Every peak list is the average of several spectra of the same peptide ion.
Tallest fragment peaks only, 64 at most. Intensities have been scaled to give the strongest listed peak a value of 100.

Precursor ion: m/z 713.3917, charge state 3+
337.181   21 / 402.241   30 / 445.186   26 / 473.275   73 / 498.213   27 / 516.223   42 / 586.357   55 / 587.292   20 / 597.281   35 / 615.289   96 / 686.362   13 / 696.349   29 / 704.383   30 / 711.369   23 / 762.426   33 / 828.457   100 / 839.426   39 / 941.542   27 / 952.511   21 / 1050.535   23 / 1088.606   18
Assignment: SLEDAVVPPAAFINQIAGGLR
Conf.: 0.90
Lower-ranked matches: n/a
PTMs: none | Formula: C96H156N26O29 | Cleavages seen: 9 of 20 | Residues the ladder does not order: S1-D4, V7-A11, N14-Q15, G18-R21
Fragment matches:
337.181,PPAA internal
402.241,y(4)
445.186,b(4)
473.275,y(5)
498.213,b(5)-H2O
516.223,b(5)
586.357,y(6)
587.292,a(6)
597.281,b(6)-H2O
615.289,b(6)
696.349,b(7)-H2O
704.383,y(14)-NH3++
762.426,y(15)++
828.457,y(8)
941.542,y(9)
1050.535,b(11)
1088.606,y(10)

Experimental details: The sample comes from Zea mays. The fragmentation method was CID.